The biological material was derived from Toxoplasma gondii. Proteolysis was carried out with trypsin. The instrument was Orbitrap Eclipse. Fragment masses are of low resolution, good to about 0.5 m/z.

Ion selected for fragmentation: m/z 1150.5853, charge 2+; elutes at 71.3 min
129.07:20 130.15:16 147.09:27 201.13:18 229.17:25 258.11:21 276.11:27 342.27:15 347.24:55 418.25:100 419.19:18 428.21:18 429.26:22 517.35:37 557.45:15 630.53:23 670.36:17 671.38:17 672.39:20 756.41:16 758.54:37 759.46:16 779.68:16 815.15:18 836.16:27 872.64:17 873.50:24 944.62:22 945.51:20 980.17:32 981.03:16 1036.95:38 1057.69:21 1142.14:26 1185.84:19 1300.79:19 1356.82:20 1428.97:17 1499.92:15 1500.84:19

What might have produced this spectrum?
IDLSQDEAQDKLADQLVAAEK 99%

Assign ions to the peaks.
y4 at 418.25, y3 at 347.24, y19²⁺ at 1036.95, y5 at 517.35, y7 at 758.54, y18²⁺ at 980.17, y1 at 147.09, b15²⁺ at 836.16, y2 at 276.11, b2 at 229.17, y8 at 873.50, y6 at 630.53, y9 at 944.62, b4 at 429.26, y10 at 1057.69, y2-H2O at 258.11, y1-H2O at 129.07, b6 at 672.39, b12 at 1356.82, y11 at 1185.84, y12 at 1300.79, y4 13C at 419.19, y15²⁺ at 815.15, a2 at 201.13, y13 at 1428.97, y16²⁺ or b8 at 872.64, y7 13C at 759.46, y14 at 1499.92, b5 at 557.45, b3 at 342.27

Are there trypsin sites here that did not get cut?
It contains 1, located after K11.

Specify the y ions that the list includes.
y1, y2, y3, y4, y5, y6, y7, y8, y9, y10, y11, y12, y13, y14, y15, y18 and y19.

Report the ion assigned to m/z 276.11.
The peak at m/z 276.11 belongs to y2, i.e. the last 2 residues (EK), charge 1+.